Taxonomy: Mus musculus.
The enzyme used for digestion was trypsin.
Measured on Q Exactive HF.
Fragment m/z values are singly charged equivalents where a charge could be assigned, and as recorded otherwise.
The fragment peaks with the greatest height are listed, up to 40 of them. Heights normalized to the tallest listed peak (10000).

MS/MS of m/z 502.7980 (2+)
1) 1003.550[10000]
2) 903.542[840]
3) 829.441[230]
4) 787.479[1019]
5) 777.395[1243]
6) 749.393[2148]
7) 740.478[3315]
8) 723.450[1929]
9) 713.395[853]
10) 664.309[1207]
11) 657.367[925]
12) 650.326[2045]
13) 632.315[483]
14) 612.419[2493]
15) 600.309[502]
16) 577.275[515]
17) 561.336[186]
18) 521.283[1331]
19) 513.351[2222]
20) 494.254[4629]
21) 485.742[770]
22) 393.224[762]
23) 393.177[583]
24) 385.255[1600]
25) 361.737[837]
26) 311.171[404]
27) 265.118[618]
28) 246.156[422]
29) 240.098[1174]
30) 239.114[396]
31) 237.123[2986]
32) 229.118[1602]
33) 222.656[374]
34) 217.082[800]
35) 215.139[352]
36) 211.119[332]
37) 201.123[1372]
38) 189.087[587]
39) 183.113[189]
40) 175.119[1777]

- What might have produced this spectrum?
  TYQVKPIR, 99%

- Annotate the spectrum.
  175.119: y1
237.123: a2
265.118: b2
385.255: y3
393.177: b3
513.351: y4
612.419: y5
723.450: y6-NH3
740.478: y6
903.542: y7

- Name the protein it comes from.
  Methionine aminopeptidase 2 (Metap2, O08663), residues 319 to 326.

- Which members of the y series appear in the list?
  y1, y3, y4, y5, y6 and y7.

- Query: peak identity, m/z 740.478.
  m/z 740.478 corresponds to y6, i.e. the last 6 residues (QVKPIR), charge 1+.

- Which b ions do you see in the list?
  b2 and b3.